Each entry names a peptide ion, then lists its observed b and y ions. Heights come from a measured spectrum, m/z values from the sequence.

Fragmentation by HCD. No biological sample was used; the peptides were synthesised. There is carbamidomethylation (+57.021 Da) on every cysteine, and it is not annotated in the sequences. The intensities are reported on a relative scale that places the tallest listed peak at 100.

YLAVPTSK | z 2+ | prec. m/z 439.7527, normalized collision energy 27
147.113, 1 (y1)
234.145, 6 (y2)
277.155, 27 (b2)
335.193, 2 (y3)
348.192, 11 (b3)
358.221, 2 (y7++)
432.245, 73 (y4)
447.260, 1 (b4)
531.314, 13 (y5)
602.351, 100 (y6)
715.435, 19 (y7)

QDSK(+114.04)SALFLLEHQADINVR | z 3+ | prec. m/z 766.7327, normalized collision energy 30
175.119, 13 (y1)
244.093, 15 (b2)
274.187, 2 (y2)
331.125, 4 (b3)
388.230, 6 (y3)
476.752, 46 (y8++)
496.246, 1 (b8++)
501.314, 36 (y4)
541.273, 14 (y9++)
573.263, 1 (b4)
597.815, 21 (y10++)
616.341, 15 (y5)
654.357, 24 (y11++)
687.378, 45 (y6)
727.891, 41 (y12++)
731.332, 1 (b6)
742.381, 45 (b12++)
784.433, 39 (y13++)
815.437, 48 (y7)
819.952, 44 (y14++)
844.416, 2 (b7)
863.468, 100 (y15++)
899.442, 1 (b15++)
952.496, 47 (y8)
984.537, 7 (y16++)
991.484, 3 (b8)
1028.053, 13 (y17++)
1081.538, 25 (y9)
1085.566, 5 (y18++)
1194.623, 15 (y10)
1307.707, 5 (y11)
1454.775, 4 (y12)

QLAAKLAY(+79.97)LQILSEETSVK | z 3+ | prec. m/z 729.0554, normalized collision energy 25
147.113, 8 (y1)
242.150, 15 (b2)
333.213, 6 (y3)
434.261, 4 (y4)
446.735, 7 (y8++)
470.239, 11 (b8++)
503.277, 6 (y9++)
526.781, 15 (b9++)
563.304, 7 (y5)
567.306, 5 (y10++)
590.810, 62 (b10++)
647.352, 34 (b11++)
692.346, 18 (y6)
703.894, 5 (b12++)
779.378, 95 (y7)
892.462, 100 (y8)
936.990, 4 (y16++)
939.470, 5 (b8)
972.508, 25 (y17++)
1005.546, 44 (y9)
1052.554, 9 (b9)
1133.605, 10 (y10)
1180.613, 7 (b10)

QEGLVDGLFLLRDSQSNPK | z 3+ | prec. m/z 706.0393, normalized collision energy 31
147.113, 3 (y1)
244.166, 45 (y2)
258.108, 12 (b2)
315.130, 7 (b3)
358.208, 4 (y3)
428.214, 5 (b4)
445.241, 4 (y4)
466.233, 1 (y8++)
522.775, 3 (y9++)
573.299, 1 (y5)
579.317, 5 (y10++)
652.852, 13 (y11++)
660.331, 7 (y6)
709.394, 4 (y12++)
737.904, 61 (y13++)
775.358, 3 (y7)
795.418, 100 (y14++)
836.439, 5 (b15++)
844.952, 79 (y15++)
901.494, 6 (y16++)
930.005, 43 (y17++)
985.503, 2 (b18++)
994.526, 7 (y18++)
1044.543, 2 (y9)
1157.627, 2 (y10)
1304.696, 2 (y11)

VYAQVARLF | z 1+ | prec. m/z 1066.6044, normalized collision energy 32
263.139, 44 (b2)
334.176, 18 (b3)
462.235, 72 (b4)
506.309, 15 (y4)
561.303, 35 (b5)
605.377, 11 (y5)
632.340, 17 (b6)
788.441, 100 (b7)
901.525, 44 (b8)

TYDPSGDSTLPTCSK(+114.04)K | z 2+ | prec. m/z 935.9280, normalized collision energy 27
265.118, 6 (b2)
380.145, 14 (b3)
389.251, 4 (y2)
476.283, 8 (y3)
564.230, 2 (b5)
621.251, 2 (b6)
636.313, 7 (y4)
736.278, 3 (b7)
737.361, 10 (y5)
746.359, 87 (y13++)
803.872, 21 (y14++)
823.310, 3 (b8)
834.414, 100 (y6)
924.358, 3 (b9)
947.498, 14 (y7)
1037.442, 12 (b10)
1048.546, 7 (y8)
1135.578, 13 (y9)
1250.604, 5 (y10)
1307.626, 8 (y11)
1394.658, 4 (y12)
1491.711, 15 (y13)
1606.738, 3 (y14)

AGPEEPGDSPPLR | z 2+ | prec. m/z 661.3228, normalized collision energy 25
175.119, 2 (y1)
226.119, 2 (b3)
355.161, 7 (b4)
385.256, 1 (y3)
419.725, 2 (y8++)
482.309, 8 (y4)
484.204, 25 (b5)
569.341, 14 (y5)
581.257, 1 (b6)
597.293, 41 (y11++)
625.804, 7 (y12++)
684.367, 1 (y6)
741.389, 4 (y7)
753.305, 2 (b8)
838.442, 100 (y8)
840.337, 3 (b9)
967.484, 12 (y9)
1096.527, 3 (y10)

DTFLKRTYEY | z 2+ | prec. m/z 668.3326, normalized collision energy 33
182.081, 56 (y1)
217.082, 72 (b2)
311.124, 8 (y2)
364.150, 38 (b3)
381.219, 3 (b6++)
430.219, 6 (y6++)
431.743, 3 (b7++)
474.187, 3 (y3)
477.234, 6 (b4)
486.761, 27 (y7++)
513.274, 10 (b8++)
560.295, 77 (y8++)
577.796, 34 (b9++)
610.819, 56 (y9++)
731.336, 52 (y5)
761.430, 9 (b6)
859.431, 100 (y6)
862.478, 6 (b7)
972.515, 73 (y7)
1025.542, 8 (b8)
1119.583, 33 (y8)
1154.584, 8 (b9)

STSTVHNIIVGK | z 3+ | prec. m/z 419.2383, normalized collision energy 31
147.113, 27 (y1)
189.087, 50 (b2)
204.134, 100 (y2)
303.203, 57 (y3)
390.740, 60 (y7++)
416.287, 24 (y4)
440.274, 19 (y8++)
490.798, 10 (y9++)
529.371, 10 (y5)
534.314, 31 (y10++)
584.838, 3 (y11++)
643.414, 28 (y6)
780.473, 34 (y7)
840.421, 2 (b8)
879.541, 6 (y8)
980.589, 1 (y9)

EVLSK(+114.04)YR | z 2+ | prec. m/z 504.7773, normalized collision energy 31
175.119, 7 (y1)
229.118, 19 (b2)
334.180, 5 (y4++)
338.182, 22 (y2)
342.202, 1 (b3)
390.722, 14 (y5++)
580.320, 23 (y3)
667.352, 100 (y4)
780.436, 89 (y5)
879.505, 2 (y6)

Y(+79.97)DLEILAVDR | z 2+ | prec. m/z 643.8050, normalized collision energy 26
175.119, 8 (y1)
290.146, 26 (y2)
359.064, 17 (b2)
389.214, 27 (y3)
460.251, 65 (y4)
464.777, 3 (y8++)
472.148, 21 (b3)
573.336, 100 (y5)
601.191, 38 (b4)
686.420, 72 (y6)
714.275, 22 (b5)
815.462, 50 (y7)
827.359, 7 (b6)
898.396, 5 (b7)
928.546, 17 (y8)
997.464, 2 (b8)
1043.573, 3 (y9)